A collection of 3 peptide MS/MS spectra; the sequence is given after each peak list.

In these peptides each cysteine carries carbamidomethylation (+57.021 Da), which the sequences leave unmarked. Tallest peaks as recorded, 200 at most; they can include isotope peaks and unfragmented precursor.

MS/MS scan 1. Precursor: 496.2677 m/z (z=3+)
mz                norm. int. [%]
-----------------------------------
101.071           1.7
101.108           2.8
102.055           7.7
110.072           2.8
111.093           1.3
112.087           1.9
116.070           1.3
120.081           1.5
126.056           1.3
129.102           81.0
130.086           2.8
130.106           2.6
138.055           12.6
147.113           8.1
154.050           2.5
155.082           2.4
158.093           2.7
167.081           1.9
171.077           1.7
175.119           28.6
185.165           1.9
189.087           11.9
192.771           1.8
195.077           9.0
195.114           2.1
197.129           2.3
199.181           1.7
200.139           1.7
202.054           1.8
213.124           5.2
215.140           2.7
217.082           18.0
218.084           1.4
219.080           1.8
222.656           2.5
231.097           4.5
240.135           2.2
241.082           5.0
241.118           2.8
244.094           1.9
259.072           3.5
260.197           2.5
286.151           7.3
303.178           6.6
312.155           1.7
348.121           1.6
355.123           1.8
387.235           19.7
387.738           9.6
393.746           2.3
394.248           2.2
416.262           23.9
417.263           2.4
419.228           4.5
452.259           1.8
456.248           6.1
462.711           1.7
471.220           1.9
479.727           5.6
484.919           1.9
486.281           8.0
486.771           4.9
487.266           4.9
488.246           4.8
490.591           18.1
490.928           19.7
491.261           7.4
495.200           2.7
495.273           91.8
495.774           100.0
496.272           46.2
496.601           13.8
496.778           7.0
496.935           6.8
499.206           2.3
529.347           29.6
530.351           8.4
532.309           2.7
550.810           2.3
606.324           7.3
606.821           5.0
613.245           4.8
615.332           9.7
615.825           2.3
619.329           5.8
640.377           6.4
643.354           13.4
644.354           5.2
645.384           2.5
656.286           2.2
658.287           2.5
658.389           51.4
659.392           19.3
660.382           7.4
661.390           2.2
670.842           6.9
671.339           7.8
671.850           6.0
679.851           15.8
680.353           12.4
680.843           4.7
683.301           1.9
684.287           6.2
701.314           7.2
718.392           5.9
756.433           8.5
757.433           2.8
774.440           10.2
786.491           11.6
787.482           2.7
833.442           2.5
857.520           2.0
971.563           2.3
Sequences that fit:
#1 KEEENAKQ(+0.98)ILQR, 99%
Modifications: deamidation on Q8 | Protein: Solute carrier family 2, facilitated glucose transporter member 3 (SLC2A3, P11169) | Order taken from the database: none
Peak annotations: 101.071 imm(Q) | 101.108 a1 | 102.055 imm(E) | 112.087 imm(R-NH3) | 158.093 y1-NH3 | 175.119 y1 | 200.139 int. AK | 240.135 b2-H2O | 241.118 b2-NH3 | 244.094 int. EN | 286.151 y2-NH3 | 303.178 y2 | 393.746 y6 2+ | 394.248 y6 2+ M+1 | 416.262 y3 | 417.263 y3 M+1 | 471.220 b8-NH3 2+ | 479.727 b8 2+ | 486.281 y8 2+ | 490.591 p-NH3 3+ | 490.928 p-NH3 3+ M+1 | 491.261 p-NH3 3+ M+2 | 499.206 b4-NH3 | 529.347 y4 | 530.351 y4 M+1 | 550.810 y9 2+ | 606.324 y10-H2O 2+ | 606.821 y10-H2O 2+ M+1 | 613.245 b5-NH3 | 615.332 y10 2+ | 658.389 y5 | 659.392 y5 M+1 | 670.842 y11-H2O 2+ | 671.339 y11-NH3 2+ | 679.851 y11 2+ | 680.353 y11 2+ M+1 | 683.301 b6-H2O | 684.287 b6-NH3 | 701.314 b6 | 786.491 y6 | 857.520 y7 | 971.563 y8

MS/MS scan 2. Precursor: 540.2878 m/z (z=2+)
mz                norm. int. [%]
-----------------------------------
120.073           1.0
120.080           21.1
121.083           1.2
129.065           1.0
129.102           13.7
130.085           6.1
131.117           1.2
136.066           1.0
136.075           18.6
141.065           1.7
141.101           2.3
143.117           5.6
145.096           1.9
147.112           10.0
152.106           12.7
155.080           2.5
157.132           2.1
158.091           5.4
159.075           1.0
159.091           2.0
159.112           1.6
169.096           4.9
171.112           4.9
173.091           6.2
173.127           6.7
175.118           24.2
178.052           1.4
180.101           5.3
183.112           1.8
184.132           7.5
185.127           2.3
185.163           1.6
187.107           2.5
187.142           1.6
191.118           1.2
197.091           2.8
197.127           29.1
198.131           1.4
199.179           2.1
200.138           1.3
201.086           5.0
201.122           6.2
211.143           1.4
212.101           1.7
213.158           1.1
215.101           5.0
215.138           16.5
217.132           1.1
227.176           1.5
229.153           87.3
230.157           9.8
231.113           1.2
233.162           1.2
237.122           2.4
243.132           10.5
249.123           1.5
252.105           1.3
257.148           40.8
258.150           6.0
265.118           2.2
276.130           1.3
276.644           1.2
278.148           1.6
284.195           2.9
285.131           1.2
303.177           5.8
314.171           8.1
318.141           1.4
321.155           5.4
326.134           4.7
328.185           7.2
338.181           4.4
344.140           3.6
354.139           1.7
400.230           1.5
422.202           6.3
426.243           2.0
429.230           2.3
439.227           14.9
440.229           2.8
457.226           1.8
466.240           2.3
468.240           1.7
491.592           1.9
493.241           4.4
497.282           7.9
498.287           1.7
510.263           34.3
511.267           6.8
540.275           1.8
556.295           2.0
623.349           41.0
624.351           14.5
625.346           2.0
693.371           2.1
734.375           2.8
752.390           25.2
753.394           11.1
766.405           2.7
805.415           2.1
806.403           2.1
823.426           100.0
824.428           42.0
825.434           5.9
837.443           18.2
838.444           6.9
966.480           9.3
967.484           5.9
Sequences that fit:
#1 LE(+14.02)AEIATYR, 90%
Modifications: methylation on E2 | Order taken from the database: none
Peak annotations: 136.075 imm(Y) | 145.096 int. AT-CO | 155.080 int. AT-H2O | 157.132 int. IA-CO | 158.091 y1-NH3 | 173.091 int. AT | 175.118 y1 | 185.127 int. IA | 187.107 int. E(+14.02)A-CO | 197.091 int. E(+14.02)A-H2O | 201.086 int. AE | 215.101 int. E(+14.02)A | 215.138 int. EI-CO | 229.153 a2 | 230.157 a2 M+1 | 237.122 int. TY-CO | 243.132 int. EI | 257.148 b2 | 258.150 b2 M+1 | 265.118 int. TY | 314.171 int. AEI | 321.155 y2-NH3 | 328.185 b3 | 338.181 y2 | 422.202 y3-NH3 | 429.230 a4 | 439.227 y3 | 440.229 y3 M+1 | 457.226 b4 | 493.241 y4-NH3 | 510.263 y4 | 511.267 y4 M+1 | 623.349 y5 | 624.351 y5 M+1 | 734.375 y6-H2O | 752.390 y6 | 753.394 y6 M+1 | 805.415 y7-H2O | 806.403 y7-NH3 | 823.426 y7 | 824.428 y7 M+1 | 825.434 y7 M+2 | 966.480 y8 | 967.484 y8 M+1

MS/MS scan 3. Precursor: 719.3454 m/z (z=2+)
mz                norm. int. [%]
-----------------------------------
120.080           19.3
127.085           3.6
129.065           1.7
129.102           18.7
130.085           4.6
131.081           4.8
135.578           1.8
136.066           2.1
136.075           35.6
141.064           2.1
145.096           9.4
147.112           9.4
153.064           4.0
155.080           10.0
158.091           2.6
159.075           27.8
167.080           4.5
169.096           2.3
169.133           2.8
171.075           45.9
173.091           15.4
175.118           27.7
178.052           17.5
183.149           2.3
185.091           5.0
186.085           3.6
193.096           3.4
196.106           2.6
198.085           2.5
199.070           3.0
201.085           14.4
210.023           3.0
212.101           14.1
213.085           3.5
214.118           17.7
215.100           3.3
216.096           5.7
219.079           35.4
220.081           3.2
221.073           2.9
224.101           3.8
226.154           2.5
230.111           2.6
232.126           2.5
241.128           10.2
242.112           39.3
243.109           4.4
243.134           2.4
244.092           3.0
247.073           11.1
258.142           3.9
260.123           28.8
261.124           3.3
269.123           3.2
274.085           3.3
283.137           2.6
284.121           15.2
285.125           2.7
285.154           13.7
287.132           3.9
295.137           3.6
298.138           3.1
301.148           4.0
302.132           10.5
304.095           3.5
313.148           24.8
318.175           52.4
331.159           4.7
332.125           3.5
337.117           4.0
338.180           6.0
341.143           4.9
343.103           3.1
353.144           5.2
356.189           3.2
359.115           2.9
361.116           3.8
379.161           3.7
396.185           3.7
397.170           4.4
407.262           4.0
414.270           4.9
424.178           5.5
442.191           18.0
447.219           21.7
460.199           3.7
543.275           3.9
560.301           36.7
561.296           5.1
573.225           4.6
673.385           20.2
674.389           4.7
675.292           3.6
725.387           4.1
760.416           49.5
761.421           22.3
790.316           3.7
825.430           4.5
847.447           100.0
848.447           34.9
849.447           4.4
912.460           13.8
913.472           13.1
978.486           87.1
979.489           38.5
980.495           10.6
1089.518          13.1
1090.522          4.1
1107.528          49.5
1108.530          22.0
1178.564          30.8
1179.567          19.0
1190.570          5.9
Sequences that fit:
#1 TGTAEMSSILEE(+14.02)R, 85%
Modifications: methylation on E12 | Order taken from the database: T1-G2
Peak annotations: 131.081 a2 | 141.064 b2-H2O | 145.096 int. TA-CO | 155.080 int. TA-H2O | 158.091 y1-NH3 | 159.075 b2 | 173.091 int. TA | 175.118 y1 | 201.085 int. AE | 212.101 int. GTA-H2O | 219.079 int. MS | 220.081 int. MS M+1 | 230.111 int. GTA | 232.126 a3 | 242.112 b3-H2O | 243.134 int. LE | 260.123 b3 | 261.124 b3 M+1 | 284.121 int. TAE-H2O | 285.125 int. TAE-H2O M+1 | 301.148 y2-NH3 | 302.132 int. TAE | 313.148 b4-H2O | 318.175 y2 | 331.159 b4 | 332.125 int. AEM | 442.191 b5-H2O | 447.219 y3 | 460.199 b5 | 543.275 y4-NH3 | 560.301 y4 | 573.225 b6-H2O | 673.385 y5 | 674.389 y5 M+1 | 760.416 y6 | 761.421 y6 M+1 | 847.447 y7 | 848.447 y7 M+1 | 849.447 y7 M+2 | 978.486 y8 | 979.489 y8 M+1 | 980.495 y8 M+2 | 1089.518 y9-H2O | 1090.522 y9-H2O M+1 | 1107.528 y9 | 1108.530 y9 M+1 | 1178.564 y10 | 1179.567 y10 M+1

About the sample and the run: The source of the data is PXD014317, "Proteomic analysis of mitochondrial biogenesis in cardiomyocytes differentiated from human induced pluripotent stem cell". Species listed for the study: Homo sapiens and Mus musculus. Isolated mitochondria lysed in 4% SDS Tris buffer; 15 µg protein run on SDS-PAGE, whole lane excised, in-gel trypsin digestion, C18 desalting; LC-MS/MS on Q Exactive. Proteins were cut into peptides with trypsin. Instrument: Q Exactive.